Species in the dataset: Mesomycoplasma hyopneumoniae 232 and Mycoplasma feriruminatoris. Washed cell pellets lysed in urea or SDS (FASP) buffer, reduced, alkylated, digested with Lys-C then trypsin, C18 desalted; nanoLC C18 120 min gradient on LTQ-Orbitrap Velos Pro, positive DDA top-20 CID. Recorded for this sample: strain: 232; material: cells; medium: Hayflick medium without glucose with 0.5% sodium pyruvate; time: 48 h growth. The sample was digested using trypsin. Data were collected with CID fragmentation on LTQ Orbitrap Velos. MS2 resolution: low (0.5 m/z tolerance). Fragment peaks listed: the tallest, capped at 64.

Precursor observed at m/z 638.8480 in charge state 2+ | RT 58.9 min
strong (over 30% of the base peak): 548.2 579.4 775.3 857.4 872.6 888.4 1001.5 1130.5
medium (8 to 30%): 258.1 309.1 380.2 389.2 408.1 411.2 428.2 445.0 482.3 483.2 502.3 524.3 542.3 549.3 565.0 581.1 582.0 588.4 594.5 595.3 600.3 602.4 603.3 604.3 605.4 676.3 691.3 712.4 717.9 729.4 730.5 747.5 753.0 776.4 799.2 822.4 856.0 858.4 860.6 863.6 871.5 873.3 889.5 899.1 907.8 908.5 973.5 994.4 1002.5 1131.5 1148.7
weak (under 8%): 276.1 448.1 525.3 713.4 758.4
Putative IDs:
1. REFDQVLLEK - 0.99
PTMs: none
Elemental formula: C57H93N15O18
Calculated monoisotopic mass: 1275.6823 Da
Precursor mass error: -0.7 ppm
Explained intensity: 48%
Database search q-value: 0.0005
Observed mass: 1275.681 Da
Residues whose order the peaks leave open: R1-D4
Fragment matches: a2 or y2-18 at 258.1, y2 at 276.1, y3 at 389.2, y4 at 502.3, b4 at 548.2, b4 isotope at 549.3, b5 at 676.3, y6-17 at 712.4, y6-17 isotope at 713.4, y6 at 729.4, y6 isotope at 730.5, b6-17 at 758.4, b6 at 775.3, b6 isotope at 776.4, b7-17 at 871.5, b7 at 888.4, b7 isotope at 889.5, y8-18 or a8 at 973.5, b8 at 1001.5, b8 isotope at 1002.5, b9 at 1130.5, b9 isotope at 1131.5